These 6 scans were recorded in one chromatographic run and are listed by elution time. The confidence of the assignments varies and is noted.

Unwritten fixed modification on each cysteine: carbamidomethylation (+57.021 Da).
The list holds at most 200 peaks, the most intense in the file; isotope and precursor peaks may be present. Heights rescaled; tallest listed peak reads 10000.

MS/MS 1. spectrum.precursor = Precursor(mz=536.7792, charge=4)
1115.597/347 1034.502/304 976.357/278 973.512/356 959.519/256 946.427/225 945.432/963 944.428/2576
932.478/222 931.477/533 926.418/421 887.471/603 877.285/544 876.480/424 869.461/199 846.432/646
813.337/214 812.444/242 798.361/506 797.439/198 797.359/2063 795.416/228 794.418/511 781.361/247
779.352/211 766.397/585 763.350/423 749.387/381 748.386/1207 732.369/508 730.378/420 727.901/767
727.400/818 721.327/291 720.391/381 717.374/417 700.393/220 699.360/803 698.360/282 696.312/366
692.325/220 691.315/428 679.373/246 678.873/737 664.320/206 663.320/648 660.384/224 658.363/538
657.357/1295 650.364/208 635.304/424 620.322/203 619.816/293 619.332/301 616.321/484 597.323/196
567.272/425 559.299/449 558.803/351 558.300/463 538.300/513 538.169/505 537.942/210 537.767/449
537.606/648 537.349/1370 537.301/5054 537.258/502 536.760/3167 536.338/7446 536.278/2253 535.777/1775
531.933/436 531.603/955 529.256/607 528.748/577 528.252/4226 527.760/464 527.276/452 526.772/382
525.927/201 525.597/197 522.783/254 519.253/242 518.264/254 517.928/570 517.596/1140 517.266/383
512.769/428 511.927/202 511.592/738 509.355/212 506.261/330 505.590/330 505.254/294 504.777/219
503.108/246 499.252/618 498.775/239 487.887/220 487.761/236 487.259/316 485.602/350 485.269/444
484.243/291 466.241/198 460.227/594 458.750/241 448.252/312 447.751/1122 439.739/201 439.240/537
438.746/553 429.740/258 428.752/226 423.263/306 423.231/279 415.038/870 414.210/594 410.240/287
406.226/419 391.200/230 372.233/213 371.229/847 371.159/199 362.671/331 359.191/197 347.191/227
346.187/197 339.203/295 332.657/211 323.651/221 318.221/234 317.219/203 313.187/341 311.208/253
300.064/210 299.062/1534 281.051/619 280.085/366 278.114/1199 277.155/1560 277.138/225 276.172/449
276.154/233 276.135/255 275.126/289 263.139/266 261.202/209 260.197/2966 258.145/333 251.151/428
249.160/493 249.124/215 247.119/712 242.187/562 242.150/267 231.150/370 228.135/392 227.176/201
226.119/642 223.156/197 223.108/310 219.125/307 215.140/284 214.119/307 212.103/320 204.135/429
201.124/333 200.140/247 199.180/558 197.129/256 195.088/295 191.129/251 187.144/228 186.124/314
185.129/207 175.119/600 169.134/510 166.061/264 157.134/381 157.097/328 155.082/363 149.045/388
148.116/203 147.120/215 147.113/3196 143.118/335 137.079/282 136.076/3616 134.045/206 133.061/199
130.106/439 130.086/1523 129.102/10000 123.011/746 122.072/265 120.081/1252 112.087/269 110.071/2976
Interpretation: RD[+14.0157]QNYPGAIAIHHPNVAEK
Assignment confidence: 0.55
Next best: R[+14.0157]DQNYPGAIAIHHPNVAEK - 0.35
Same sequence; the site is what is uncertain.
Species: Achromobacter lyticus
Precursor neutral mass: 2143.088 Da
Labelled peaks for the first candidate:
110.071: Imm-H
112.087: Imm-R-NH3
129.102: y1-H2O
130.086: y1-NH3
130.106: y1-H2O iso1
136.076: Imm-Y
137.079: Imm-Y iso1
147.113: y1
148.116: y1 iso1
226.119: internal PGA
242.150: internal GAI
258.145: y2-H2O
276.154: y2
313.187: internal GAIA
339.203: internal PGAI
347.191: y3
410.240: internal PGAIA
414.210: b3
466.241: y8++
485.269: y14+++
485.602: y14+++ iso1
522.783: y9++
528.252: b4
529.256: b4 iso1
558.300: y10++
558.803: y10++ iso1
650.364: y12++
657.357: y6
658.363: y6 iso1
663.320: a5
664.320: a5 iso1
678.873: y13++
679.373: y13++ iso1
691.315: b5
727.400: y14++
727.901: y14++ iso1
794.418: y7
795.416: y7 iso1
931.477: y8
932.478: y8 iso1
1115.597: y10

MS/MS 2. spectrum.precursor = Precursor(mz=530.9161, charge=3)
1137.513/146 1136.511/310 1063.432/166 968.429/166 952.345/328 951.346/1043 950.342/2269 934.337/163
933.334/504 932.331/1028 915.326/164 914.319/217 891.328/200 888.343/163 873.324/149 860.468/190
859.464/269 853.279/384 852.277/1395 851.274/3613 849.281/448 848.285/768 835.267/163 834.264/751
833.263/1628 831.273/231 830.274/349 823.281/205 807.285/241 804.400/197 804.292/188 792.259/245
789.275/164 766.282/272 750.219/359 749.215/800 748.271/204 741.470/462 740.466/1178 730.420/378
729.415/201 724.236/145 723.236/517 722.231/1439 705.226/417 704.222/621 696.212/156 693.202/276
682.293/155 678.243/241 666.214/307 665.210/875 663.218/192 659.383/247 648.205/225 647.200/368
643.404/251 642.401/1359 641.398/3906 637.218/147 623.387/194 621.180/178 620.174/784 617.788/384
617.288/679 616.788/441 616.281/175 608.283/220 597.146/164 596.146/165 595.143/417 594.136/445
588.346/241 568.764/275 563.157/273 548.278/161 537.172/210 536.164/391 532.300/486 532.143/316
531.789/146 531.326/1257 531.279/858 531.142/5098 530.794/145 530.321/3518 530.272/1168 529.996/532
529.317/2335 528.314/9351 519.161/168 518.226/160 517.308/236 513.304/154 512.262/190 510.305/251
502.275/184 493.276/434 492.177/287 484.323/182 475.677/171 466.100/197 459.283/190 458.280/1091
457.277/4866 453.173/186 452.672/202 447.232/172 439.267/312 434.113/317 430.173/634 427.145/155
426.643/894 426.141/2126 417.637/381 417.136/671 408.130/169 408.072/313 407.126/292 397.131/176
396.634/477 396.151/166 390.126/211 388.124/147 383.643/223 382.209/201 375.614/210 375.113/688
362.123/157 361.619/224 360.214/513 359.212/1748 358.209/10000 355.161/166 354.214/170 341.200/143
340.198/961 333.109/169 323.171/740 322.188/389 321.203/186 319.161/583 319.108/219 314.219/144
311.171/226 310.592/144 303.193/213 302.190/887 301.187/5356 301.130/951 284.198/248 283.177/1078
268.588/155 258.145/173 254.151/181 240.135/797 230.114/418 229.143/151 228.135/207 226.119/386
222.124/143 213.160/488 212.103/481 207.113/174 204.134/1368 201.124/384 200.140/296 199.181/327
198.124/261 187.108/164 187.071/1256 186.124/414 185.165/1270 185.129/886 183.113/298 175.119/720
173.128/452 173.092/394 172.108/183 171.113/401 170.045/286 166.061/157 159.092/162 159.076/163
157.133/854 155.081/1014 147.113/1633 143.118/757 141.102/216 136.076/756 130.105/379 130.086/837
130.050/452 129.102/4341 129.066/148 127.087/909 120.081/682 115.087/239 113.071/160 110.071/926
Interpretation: EKPQEGEVIAVGPGK + an iron(III) ion in place of three protons (+52.911 Da) (site open)
Assignment confidence: 0.90
Species: Dehalobacter restrictus
Precursor neutral mass: 1589.726 Da
Labelled peaks:
127.087: internal GP-CO
129.102: y1-H2O
130.086: y1-NH3
130.105: y1-H2O iso1
143.118: internal AV-CO
147.113: y1
155.081: internal GP
157.133: internal IA-CO
159.076: internal GE-CO
171.113: internal AV
185.129: internal IA
185.165: internal VI-CO
186.124: y2-H2O
187.071: internal GE
187.108: y2-NH3
198.124: internal PQ-CO
204.134: y2
212.103: internal GPG
213.160: internal VI
226.119: internal PQ
228.135: internal AVG
229.143: y5++
240.135: b2-H2O
254.151: internal VGP
258.145: b2
283.177: y3-H2O
284.198: internal VIA
301.187: y3
302.190: y3 iso1
303.193: y3 iso2
311.171: internal VGPG
321.203: y7++
333.109: b5++
340.198: y4-H2O
341.200: y4-H2O iso1
354.214: internal KPQ
358.209: y4
359.212: y4 iso1
360.214: y4 iso2
361.619: b6++
362.123: b6++ iso1
408.072: internal PQE[+52.9115]
417.136: b7-H2O++
417.637: b7-H2O++ iso1
426.141: b7++
426.643: b7++ iso1
427.145: b7++ iso2
457.277: y5
458.280: y5 iso1
459.283: y5 iso2
475.677: b8++
528.314: y6
529.317: y6 iso1
536.164: internal KPQE[+52.9115]
537.172: internal KPQE[+52.9115] iso1
594.136: internal PQE[+52.9115]GE
637.218: a5
641.398: y7
642.401: y7 iso1
643.404: y7 iso2
647.200: b5-H2O
648.205: b5-H2O iso1
665.210: b5
666.214: b5 iso1
693.202: internal PQE[+52.9115]GEV
704.222: b6-H2O
705.226: b6-H2O iso1
722.231: b6
723.236: b6 iso1
724.236: b6 iso2
740.466: y8
741.470: y8 iso1
823.281: a7
833.263: b7-H2O
834.264: b7-H2O iso1
835.267: b7-H2O iso2
851.274: b7
852.277: b7 iso1
853.279: b7 iso2
932.331: b8-H2O
933.334: b8-H2O iso1
934.337: b8-H2O iso2
950.342: b8
951.346: b8 iso1
952.345: b8 iso2
1063.432: b9

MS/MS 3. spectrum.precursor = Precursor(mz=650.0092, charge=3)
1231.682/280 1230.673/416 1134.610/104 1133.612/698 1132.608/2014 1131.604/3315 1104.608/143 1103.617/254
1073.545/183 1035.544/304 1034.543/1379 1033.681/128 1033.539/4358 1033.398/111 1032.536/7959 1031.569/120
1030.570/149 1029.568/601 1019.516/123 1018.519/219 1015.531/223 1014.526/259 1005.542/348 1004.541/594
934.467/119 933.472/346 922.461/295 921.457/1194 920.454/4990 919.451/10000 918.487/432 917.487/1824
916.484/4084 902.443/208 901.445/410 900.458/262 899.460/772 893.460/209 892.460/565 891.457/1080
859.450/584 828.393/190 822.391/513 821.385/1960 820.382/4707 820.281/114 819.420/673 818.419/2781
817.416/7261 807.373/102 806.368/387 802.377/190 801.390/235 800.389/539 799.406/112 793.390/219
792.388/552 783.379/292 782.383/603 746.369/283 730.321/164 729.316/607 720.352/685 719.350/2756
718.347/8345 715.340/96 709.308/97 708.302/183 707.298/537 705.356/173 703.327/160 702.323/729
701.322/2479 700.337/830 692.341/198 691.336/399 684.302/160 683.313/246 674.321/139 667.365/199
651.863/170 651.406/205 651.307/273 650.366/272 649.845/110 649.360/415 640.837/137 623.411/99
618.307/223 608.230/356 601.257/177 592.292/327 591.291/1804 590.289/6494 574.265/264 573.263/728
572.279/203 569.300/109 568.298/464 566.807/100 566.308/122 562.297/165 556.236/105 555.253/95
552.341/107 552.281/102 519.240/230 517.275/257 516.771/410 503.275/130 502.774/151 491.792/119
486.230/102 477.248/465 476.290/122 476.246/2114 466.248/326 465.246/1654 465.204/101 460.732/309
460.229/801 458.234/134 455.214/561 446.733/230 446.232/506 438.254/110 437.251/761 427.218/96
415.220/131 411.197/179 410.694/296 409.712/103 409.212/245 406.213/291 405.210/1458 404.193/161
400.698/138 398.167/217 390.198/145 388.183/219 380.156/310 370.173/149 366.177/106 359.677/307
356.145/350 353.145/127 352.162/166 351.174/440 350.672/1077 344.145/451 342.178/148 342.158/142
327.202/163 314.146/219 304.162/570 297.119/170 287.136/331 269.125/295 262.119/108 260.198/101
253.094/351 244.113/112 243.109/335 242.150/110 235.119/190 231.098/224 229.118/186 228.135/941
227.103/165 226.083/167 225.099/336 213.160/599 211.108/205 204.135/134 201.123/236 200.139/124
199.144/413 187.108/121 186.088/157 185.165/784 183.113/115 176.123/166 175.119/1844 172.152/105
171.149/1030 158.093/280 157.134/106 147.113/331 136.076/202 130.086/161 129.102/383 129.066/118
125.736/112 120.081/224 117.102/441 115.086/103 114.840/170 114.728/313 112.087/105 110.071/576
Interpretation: LVDHPEEVIVVQNATER
Assignment confidence: 0.99
Bond coverage: 14 of 16
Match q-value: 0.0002
Species: Dehalobacter restrictus
Precursor neutral mass: 1947.006 Da
Labelled peaks:
110.071: Imm-H
112.087: Imm-R-NH3
158.093: y1-NH3
171.149: internal VV-CO
172.152: internal VV-CO iso1
175.119: y1
176.123: y1 iso1
185.165: a2
186.088: internal NA
199.144: internal VV
200.139: internal VQ-CO
201.123: internal EV-CO
211.108: internal EV-H2O
213.160: b2
225.099: internal DH-CO
227.103: internal PE
228.135: internal VQ
229.118: internal EV
231.098: internal TE
235.119: internal HP
243.109: internal QN
244.113: internal QN iso1
253.094: internal DH
287.136: y2-NH3
304.162: y2
314.146: internal QNA
327.202: internal VVQ
342.178: internal VQN
350.672: y6-H2O++
351.174: y6-H2O++ iso1
352.162: internal VDH
356.145: internal PEE
359.677: y6++
388.183: y3-NH3
400.698: y7-NH3++
405.210: y3
406.213: y3 iso1
409.212: y7++
409.712: y7++ iso1
410.694: b7++
411.197: b7++ iso1
437.251: a4
438.254: a4 iso1
455.214: internal PEEV
458.234: y4-H2O
460.229: b8++
460.732: b8++ iso1
465.246: b4
466.248: b4 iso1
476.246: y4
477.248: y4 iso1
516.771: b9++
517.275: b9++ iso1
562.297: b5
566.308: b10++
566.807: b10++ iso1
568.298: internal PEEVI
569.300: internal PEEVI iso1
572.279: y5-H2O
573.263: y5-NH3
574.265: y5-NH3 iso1
590.289: y5
591.291: y5 iso1
592.292: y5 iso2
667.365: internal PEEVIV
691.336: b6
692.341: b6 iso1
700.337: y6-H2O
701.322: y6-NH3
702.323: y6-NH3 iso1
703.327: y6-NH3 iso2
718.347: y6
719.350: y6 iso1
720.352: y6 iso2
792.388: a7
793.390: a7 iso1
799.406: y7-H2O
800.389: y7-NH3
801.390: y7-NH3 iso1
802.377: b7-H2O
817.416: y7
818.419: y7 iso1
819.420: y7 iso2
820.382: b7
821.385: b7 iso1
822.391: b7 iso2
891.457: a8
892.460: a8 iso1
893.460: a8 iso2
899.460: y8-NH3
900.458: y8-NH3 iso1
901.445: b8-H2O
902.443: b8-H2O iso1
916.484: y8
917.487: y8 iso1
918.487: y8 iso2
919.451: b8
920.454: b8 iso1
921.457: b8 iso2
922.461: b8 iso3
1004.541: a9
1005.542: a9 iso1
1014.526: b9-H2O
1015.531: b9-H2O iso1
1029.568: y9
1030.570: y9 iso1
1031.569: y9 iso2
1032.536: b9
1033.539: b9 iso1
1034.543: b9 iso2
1035.544: b9 iso3
1131.604: b10
1132.608: b10 iso1
1133.612: b10 iso2
1134.610: b10 iso3
1230.673: b11
1231.682: b11 iso1

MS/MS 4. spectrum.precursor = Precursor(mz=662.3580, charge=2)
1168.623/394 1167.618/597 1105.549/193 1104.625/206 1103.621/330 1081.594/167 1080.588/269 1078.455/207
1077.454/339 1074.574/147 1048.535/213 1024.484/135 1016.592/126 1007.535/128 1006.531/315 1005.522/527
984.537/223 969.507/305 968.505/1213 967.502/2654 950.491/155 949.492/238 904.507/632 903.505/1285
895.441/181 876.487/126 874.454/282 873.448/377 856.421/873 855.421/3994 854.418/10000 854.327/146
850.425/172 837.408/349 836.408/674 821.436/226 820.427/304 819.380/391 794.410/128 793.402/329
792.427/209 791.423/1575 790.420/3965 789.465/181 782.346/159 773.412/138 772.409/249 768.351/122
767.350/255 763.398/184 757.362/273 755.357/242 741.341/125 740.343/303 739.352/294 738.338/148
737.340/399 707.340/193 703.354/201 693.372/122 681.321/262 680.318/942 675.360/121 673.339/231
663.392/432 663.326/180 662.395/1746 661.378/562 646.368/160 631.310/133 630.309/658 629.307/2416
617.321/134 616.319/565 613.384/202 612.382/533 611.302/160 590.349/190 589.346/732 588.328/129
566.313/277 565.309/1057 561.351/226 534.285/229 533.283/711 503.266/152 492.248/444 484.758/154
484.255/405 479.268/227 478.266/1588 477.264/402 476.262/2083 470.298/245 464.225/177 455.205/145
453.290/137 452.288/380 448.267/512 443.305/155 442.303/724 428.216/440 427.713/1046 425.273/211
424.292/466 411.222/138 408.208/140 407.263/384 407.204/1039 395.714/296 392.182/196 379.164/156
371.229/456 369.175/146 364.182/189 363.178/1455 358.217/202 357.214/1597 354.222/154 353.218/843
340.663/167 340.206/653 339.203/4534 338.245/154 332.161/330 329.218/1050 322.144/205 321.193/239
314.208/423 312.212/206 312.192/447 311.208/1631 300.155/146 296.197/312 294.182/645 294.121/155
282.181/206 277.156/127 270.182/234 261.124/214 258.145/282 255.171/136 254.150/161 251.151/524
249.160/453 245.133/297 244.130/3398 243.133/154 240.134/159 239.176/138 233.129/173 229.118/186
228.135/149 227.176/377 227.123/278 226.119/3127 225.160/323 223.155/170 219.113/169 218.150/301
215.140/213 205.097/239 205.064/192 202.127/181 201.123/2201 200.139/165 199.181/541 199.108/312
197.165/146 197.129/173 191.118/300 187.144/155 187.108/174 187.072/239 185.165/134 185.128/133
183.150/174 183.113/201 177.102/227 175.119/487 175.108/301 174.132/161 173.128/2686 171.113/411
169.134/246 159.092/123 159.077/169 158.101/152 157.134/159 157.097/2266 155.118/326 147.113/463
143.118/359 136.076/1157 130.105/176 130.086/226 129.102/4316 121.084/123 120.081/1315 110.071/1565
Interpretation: GVSILPQHLGM[+15.9949]GV
Assignment confidence: 0.99
Bond coverage: 10 of 12
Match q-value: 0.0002
Species: Dehalobacter restrictus
Precursor neutral mass: 1322.701 Da
Labelled peaks:
110.071: Imm-H
129.102: a2
130.105: a2 iso1
143.118: internal LG-CO
157.097: b2
158.101: b2 iso1
171.113: internal LG
173.128: internal SI-CO
174.132: internal SI-CO iso1
175.108: y2
183.113: internal SI-H2O
187.108: internal VS
199.181: internal IL-CO
201.123: internal SI
202.127: internal SI iso1
205.064: internal GM[+15.9949]
223.155: internal HL-CO
226.119: b3-H2O
227.123: b3-H2O iso1
227.176: internal IL
244.130: b3
245.133: b3 iso1
251.151: internal HL
258.145: y3-CH4SO
296.197: internal SIL-H2O
314.208: internal SIL
322.144: y3
329.218: a4
339.203: b4-H2O
340.206: b4-H2O iso1
357.214: b4
358.217: b4 iso1
363.178: internal PQH
364.182: internal PQH iso1
379.164: y4
395.714: y8-CH4SO++
427.713: y8++
428.216: y8++ iso1
442.303: a5
443.305: a5 iso1
452.288: b5-H2O
453.290: b5-H2O iso1
455.205: internal HLGM[+15.9949]
470.298: b5
476.262: internal LPQH
477.264: internal LPQH iso1
484.255: y9++
484.758: y9++ iso1
492.248: y5
533.283: internal PQHLG
534.285: internal PQHLG iso1
565.309: y6-CH4SO
566.313: y6-CH4SO iso1
629.307: y6
630.309: y6 iso1
631.310: y6 iso2
680.318: internal PQHLGM[+15.9949]
681.321: internal PQHLGM[+15.9949] iso1
693.372: y7-CH4SO
740.343: y7-NH3
741.341: y7-NH3 iso1
757.362: y7
790.420: y8-CH4SO
791.423: y8-CH4SO iso1
792.427: y8-CH4SO iso2
854.418: y8
855.421: y8 iso1
856.421: y8 iso2
903.505: y9-CH4SO
904.507: y9-CH4SO iso1
967.502: y9
968.505: y9 iso1
969.507: y9 iso2
1016.592: y10-CH4SO
1080.588: y10
1081.594: y10 iso1
1103.621: y11-CH4SO
1104.625: y11-CH4SO iso1
1167.618: y11
1168.623: y11 iso1

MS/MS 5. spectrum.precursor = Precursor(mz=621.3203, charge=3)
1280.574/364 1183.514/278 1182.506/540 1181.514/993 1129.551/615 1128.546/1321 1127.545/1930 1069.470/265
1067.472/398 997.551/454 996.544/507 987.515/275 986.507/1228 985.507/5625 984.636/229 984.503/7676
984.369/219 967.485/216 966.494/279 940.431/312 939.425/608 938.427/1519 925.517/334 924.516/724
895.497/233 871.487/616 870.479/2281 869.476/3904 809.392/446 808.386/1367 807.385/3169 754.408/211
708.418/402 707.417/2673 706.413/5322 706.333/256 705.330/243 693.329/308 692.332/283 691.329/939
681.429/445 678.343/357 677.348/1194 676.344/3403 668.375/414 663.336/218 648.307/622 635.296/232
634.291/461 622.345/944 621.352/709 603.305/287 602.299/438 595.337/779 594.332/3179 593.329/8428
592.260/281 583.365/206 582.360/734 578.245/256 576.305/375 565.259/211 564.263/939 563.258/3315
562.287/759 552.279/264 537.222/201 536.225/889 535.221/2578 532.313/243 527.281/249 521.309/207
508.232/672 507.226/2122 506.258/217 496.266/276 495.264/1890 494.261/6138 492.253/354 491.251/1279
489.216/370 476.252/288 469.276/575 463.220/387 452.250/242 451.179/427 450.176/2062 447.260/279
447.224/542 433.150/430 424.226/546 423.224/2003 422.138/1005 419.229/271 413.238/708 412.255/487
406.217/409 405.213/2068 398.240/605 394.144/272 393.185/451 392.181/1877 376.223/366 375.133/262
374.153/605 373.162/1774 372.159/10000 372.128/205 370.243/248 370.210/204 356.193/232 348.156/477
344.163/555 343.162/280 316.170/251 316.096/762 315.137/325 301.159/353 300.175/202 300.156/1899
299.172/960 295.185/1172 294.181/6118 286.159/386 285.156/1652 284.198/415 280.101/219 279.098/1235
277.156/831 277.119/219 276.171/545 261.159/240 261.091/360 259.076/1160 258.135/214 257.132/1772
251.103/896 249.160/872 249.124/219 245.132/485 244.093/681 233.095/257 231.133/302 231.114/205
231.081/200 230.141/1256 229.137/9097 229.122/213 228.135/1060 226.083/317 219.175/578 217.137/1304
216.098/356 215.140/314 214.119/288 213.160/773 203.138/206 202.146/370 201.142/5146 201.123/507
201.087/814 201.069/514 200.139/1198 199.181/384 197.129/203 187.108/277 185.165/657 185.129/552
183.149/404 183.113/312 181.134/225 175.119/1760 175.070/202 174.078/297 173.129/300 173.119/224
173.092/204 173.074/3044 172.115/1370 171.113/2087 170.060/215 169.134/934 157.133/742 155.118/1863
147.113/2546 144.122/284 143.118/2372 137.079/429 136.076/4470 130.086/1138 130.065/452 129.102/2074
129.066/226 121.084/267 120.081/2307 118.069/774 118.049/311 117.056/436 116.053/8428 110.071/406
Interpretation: AVNIALVNEMMLLCDR
Assignment confidence: 0.90
Bond coverage: 13 of 15
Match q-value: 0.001
Species: Dehalobacter restrictus
Precursor neutral mass: 1860.939 Da
Labelled peaks:
143.118: a2
144.122: a2 iso1
171.113: b2
175.119: y1
285.156: b3
286.159: b3 iso1
370.243: a4
398.240: b4
433.150: y3-NH3
450.176: y3
451.179: y3 iso1
452.250: b5-NH3
469.276: b5
563.258: y4
564.263: y4 iso1
582.360: b6
583.365: b6 iso1
676.344: y5
677.348: y5 iso1
681.429: b7
807.385: y6
808.386: y6 iso1
809.392: y6 iso2
924.516: b9
925.517: b9 iso1
938.427: y7
939.425: y7 iso1
940.431: y7 iso2
1067.472: y8
1181.514: y9
1280.574: y10

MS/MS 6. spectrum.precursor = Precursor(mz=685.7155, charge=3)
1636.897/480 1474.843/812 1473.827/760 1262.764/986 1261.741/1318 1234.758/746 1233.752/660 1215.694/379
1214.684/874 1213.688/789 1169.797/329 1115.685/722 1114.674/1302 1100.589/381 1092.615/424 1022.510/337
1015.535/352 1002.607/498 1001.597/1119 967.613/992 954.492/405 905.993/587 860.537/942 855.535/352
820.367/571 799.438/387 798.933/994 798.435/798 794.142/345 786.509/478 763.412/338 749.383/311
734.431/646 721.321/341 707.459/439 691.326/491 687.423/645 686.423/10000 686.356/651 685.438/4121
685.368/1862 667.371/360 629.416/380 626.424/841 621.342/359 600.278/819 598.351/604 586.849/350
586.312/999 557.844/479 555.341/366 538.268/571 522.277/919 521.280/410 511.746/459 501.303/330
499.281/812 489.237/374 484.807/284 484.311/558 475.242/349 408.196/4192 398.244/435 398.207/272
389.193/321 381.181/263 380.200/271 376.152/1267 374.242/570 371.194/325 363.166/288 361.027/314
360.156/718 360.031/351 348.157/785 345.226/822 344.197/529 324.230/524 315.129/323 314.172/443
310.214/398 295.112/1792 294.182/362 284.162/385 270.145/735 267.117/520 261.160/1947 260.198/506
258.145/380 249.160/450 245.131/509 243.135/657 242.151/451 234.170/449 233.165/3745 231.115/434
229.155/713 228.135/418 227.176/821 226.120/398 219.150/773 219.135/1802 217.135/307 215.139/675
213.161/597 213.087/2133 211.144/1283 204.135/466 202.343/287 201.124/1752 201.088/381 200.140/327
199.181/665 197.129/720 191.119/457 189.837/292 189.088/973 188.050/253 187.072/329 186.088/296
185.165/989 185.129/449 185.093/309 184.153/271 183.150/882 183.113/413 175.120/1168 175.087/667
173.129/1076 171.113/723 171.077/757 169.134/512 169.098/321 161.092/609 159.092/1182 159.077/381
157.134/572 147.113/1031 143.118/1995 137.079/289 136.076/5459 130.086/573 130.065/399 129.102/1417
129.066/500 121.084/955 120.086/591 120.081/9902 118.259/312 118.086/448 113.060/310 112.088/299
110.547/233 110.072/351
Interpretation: FIIVRPQIFFPDYLSTV
Assignment confidence: 0.99
Bond coverage: 10 of 16
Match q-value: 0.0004
Species: Dehalobacter restrictus
Precursor neutral mass: 2054.125 Da
Labelled peaks:
112.088: Imm-R-NH3
118.086: y1
120.081: Imm-F
121.084: Imm-F iso1
136.076: Imm-Y
137.079: Imm-Y iso1
201.124: y2-H2O
219.135: y2
233.165: a2
234.170: a2 iso1
261.160: b2
360.156: internal FPD
374.242: b3
376.152: internal PDY
484.311: b8++
489.237: internal PDYL
557.844: b9++
629.416: b5
967.613: b8
1114.674: b9
1115.685: b9 iso1
1233.752: a10
1234.758: a10 iso1
1261.741: b10
1473.827: b12
1474.843: b12 iso1
1636.897: b13

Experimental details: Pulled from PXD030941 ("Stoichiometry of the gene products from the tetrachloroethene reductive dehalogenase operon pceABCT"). Organism of origin: Dehalobacter restrictus. enzyme=trypsin. Spectra from Orbitrap Exploris 480, fragmentation method HCD.